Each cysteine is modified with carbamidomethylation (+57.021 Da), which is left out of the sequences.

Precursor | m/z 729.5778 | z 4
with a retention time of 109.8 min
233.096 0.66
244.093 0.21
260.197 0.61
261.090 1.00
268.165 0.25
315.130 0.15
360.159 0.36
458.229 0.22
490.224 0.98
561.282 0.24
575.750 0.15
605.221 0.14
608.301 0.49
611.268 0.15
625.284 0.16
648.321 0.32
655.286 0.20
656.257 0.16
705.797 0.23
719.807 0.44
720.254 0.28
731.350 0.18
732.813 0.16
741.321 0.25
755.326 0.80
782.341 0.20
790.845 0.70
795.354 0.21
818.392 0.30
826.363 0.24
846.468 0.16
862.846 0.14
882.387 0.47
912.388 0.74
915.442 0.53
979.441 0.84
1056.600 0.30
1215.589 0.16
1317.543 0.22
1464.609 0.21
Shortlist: no peptide assigned

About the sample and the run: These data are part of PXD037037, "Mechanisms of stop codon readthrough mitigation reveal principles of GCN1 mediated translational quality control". Species listed for the study: Caenorhabditis elegans and Homo sapiens. Proteolysis was carried out with trypsin. Instrument = Q Exactive HF; fragmentation = HCD.